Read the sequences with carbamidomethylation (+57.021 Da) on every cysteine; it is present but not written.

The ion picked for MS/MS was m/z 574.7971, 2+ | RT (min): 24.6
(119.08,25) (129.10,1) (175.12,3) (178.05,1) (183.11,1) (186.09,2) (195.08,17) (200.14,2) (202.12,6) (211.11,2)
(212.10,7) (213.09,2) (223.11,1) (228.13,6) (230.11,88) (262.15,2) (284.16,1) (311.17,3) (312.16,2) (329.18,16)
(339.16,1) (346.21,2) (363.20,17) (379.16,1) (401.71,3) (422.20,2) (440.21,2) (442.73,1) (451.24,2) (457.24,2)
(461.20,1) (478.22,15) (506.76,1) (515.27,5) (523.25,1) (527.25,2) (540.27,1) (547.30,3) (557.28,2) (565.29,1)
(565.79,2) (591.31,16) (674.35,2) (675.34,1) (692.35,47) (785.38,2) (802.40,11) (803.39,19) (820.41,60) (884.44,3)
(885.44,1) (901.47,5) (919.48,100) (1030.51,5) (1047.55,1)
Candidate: TQVQTIDTSR (prob. 99%)
Modified residues: none
Calculated mass: 1147.5833 Da
Matched intensity: 86%
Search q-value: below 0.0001
Organism: Homo sapiens
Observed mass: 1147.580 Da
Residues the ladder does not order: none
Fragment assignments: 175.12 is y1+, 200.14 is int(QV-CO), 202.12 is a2+, 212.10 is b2-H2O+, 213.09 is b2-NH3+, 228.13 is int(QV), 230.11 is b2+, 262.15 is y2+, 311.17 is b3-H2O+, 312.16 is b3-NH3+, 329.18 is b3+, 363.20 is y3+, 401.71 is y7-H2O++, 440.21 is b4-NH3+, 451.24 is y8-H2O++, 457.24 is b4+, 461.20 is y4-NH3+, 478.22 is y4+, 515.27 is y9-H2O++, 540.27 is b5-H2O+, 565.79 is parent-H2O++, 591.31 is y5+, 674.35 is y6-H2O+, 675.34 is y6-NH3+, 692.35 is y6+, 802.40 is y7-H2O+, 803.39 is y7-NH3+, 820.41 is y7+, 901.47 is y8-H2O+, 919.48 is y8+, 1030.51 is y9-NH3+, 1047.55 is y9+

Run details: Biological source: Homo sapiens. Sample details: material: retinal pigment epithelium, organelle-enriched fraction; clinical group: no AMD (Minnesota Grading System stage 1). The peptides come from proteins digested with trypsin. These spectra were measured on Orbitrap Fusion Lumos.